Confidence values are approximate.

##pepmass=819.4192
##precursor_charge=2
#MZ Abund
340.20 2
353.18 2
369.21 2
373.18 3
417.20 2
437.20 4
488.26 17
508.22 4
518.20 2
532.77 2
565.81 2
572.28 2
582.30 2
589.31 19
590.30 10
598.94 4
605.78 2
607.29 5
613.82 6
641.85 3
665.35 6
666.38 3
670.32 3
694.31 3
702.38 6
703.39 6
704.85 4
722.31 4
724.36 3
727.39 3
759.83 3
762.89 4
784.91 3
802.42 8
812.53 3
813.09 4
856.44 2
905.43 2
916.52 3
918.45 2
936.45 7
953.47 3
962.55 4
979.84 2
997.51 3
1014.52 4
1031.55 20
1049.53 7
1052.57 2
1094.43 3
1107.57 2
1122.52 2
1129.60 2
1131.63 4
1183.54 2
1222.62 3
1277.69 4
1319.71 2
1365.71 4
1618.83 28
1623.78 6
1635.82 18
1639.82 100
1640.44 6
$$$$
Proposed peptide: LC(+57.02)SFVDK(+86.04)LTAQNR
Match probability: 90%
Modified residues: carbamidomethylation on C2 and hydroxyisobutyrylation on K7
Formula: C70H116N20O23S
Matched intensity: 27%
Source protein: Serine/threonine-protein kinase MRCK beta (Cdc42bpb, Q7TT50)
Organism: Mus musculus
Residues the ladder does not order: C2-S3, A10-R13
Fragment annotation: y4 488.26 | b4 508.22 | y9(2+) 565.81 | y5-NH3 572.28 | y5 589.31 | b5 607.29 | y6 702.38 | b6 722.31 | y12(2+) 762.89 | y7 916.52 | b7-H2O 918.45 | b7 936.45 | y8-NH3 1014.52 | y8 1031.55 | b8 1049.53 | y10 1277.69

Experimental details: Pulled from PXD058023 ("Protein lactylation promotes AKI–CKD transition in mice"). The sample was sourced from Mus musculus. The sample: material: kidney. Digestion was done with trypsin. Spectra were acquired on timsTOF Pro. Fragments with a clear isotope pattern were recalculated as singly charged ions.